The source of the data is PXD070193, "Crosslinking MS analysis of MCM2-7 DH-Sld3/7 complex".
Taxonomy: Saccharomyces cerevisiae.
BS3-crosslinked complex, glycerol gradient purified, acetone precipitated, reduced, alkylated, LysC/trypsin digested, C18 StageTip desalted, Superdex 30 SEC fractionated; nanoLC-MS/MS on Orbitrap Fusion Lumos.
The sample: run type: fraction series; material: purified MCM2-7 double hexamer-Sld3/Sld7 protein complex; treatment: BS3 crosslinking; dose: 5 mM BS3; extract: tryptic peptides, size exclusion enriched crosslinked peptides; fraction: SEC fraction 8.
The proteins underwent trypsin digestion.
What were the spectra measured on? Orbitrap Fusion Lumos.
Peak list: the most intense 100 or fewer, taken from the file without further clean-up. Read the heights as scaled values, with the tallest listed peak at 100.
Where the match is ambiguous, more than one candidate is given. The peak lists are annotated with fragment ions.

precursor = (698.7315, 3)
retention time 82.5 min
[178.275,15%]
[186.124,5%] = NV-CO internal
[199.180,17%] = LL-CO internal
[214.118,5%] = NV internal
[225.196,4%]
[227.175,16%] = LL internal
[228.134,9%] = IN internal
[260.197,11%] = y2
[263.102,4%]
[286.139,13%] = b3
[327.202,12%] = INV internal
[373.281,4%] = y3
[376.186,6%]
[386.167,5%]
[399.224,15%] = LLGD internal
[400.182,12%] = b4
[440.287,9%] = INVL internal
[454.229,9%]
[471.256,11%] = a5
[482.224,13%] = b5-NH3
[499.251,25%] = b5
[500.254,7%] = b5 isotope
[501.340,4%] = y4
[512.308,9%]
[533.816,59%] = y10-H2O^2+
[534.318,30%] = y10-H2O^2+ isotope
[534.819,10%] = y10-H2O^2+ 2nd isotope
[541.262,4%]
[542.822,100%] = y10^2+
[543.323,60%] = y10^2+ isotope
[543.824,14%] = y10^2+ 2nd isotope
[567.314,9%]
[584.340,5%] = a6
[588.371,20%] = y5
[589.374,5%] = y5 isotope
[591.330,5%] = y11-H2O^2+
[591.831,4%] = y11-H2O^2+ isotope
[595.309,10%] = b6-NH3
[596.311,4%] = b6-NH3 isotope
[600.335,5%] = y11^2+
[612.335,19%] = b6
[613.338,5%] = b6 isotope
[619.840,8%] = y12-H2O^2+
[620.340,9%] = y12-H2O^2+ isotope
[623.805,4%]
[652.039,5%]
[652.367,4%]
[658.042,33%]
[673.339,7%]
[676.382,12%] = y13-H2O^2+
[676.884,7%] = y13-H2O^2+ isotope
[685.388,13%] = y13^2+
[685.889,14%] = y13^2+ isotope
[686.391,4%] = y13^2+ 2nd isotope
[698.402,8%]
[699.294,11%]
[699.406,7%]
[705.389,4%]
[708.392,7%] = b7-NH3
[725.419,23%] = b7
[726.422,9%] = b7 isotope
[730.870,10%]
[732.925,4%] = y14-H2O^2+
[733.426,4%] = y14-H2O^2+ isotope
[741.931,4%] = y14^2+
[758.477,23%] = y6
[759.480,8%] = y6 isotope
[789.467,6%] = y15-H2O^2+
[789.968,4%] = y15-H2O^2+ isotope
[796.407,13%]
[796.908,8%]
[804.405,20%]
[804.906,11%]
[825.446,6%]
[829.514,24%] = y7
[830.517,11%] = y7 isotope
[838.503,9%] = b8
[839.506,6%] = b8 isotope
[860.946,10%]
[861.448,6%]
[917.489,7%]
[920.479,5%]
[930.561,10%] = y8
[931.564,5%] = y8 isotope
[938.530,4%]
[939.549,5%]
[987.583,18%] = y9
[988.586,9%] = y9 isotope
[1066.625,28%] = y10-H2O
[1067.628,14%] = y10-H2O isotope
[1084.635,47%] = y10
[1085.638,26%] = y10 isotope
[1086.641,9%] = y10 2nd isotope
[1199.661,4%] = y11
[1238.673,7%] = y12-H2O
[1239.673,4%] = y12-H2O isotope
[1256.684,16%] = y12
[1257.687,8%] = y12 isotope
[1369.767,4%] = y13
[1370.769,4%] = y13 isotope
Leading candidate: GDINVLLLGDPGTAK[Acetyl]SQILK
Probability correct: 45%
Lower-ranked matches: GDINVLLLGDPGTAK[Acetyl]SQLLK (45%)
The I/L forms fit the peaks equally well.